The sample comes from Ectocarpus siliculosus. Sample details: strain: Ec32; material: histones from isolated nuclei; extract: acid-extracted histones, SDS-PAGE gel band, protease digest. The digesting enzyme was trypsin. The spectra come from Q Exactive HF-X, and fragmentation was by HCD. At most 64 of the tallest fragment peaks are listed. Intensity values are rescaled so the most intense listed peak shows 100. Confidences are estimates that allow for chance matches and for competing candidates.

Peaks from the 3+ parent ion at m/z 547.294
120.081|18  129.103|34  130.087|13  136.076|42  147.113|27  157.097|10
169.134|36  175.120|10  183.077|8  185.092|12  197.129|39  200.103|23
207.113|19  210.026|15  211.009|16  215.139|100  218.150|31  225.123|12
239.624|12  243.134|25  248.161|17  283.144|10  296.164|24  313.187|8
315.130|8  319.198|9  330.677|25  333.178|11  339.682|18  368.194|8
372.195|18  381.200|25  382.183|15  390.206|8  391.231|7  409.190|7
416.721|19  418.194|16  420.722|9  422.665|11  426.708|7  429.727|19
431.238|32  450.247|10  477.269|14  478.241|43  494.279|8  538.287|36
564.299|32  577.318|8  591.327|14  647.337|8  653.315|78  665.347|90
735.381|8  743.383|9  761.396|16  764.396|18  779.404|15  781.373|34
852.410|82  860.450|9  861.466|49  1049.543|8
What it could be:
* PSVGHLSTPVTSSAATK (prob. 0.99)
Mods: none
Molecular formula: C70H118N20O25
Share of listed intensity explained: 42%
Taxon: Ectocarpus siliculosus
Residues the ladder does not order: P1-S2, V3-H5, P9-V10, S13-A14
Peak identities:
120.081|18[unassigned]  129.103|34[y1-H2O]  130.087|13[y1-NH3]  136.076|42[unassigned]  147.113|27[y1]  157.097|10[a2]
169.134|36[unassigned]  175.120|10[unassigned]  183.077|8[unassigned]  185.092|12[b2]  197.129|39[unassigned]  200.103|23[unassigned]
207.113|19[unassigned]  210.026|15[unassigned]  211.009|16[unassigned]  215.139|100[unassigned]  218.150|31[unassigned]  225.123|12[unassigned]
239.624|12[b5²⁺]  243.134|25[unassigned]  248.161|17[y2]  283.144|10[unassigned]  296.164|24[b6²⁺]  313.187|8[unassigned]
315.130|8[unassigned]  319.198|9[y3]  330.677|25[b7-H2O²⁺]  333.178|11[y7²⁺]  339.682|18[b7²⁺]  368.194|8[unassigned]
372.195|18[unassigned]  381.200|25[b8-H2O²⁺]  382.183|15[unassigned]  390.206|8[b8²⁺]  391.231|7[unassigned]  409.190|7[unassigned]
416.721|19[unassigned]  418.194|16[unassigned]  420.722|9[unassigned]  422.665|11[unassigned]  426.708|7[unassigned]  429.727|19[b9-H2O²⁺]
431.238|32[y9²⁺]  450.247|10[a5]  477.269|14[y5]  478.241|43[b5]  494.279|8[unassigned]  538.287|36[unassigned]
564.299|32[y6]  577.318|8[unassigned]  591.327|14[b6]  647.337|8[y7-H2O]  653.315|78[unassigned]  665.347|90[y7]
735.381|8[unassigned]  743.383|9[unassigned]  761.396|16[b8-H2O]  764.396|18[unassigned]  779.404|15[b8]  781.373|34[unassigned]
852.410|82[unassigned]  860.450|9[unassigned]  861.466|49[y9]  1049.543|8[y11]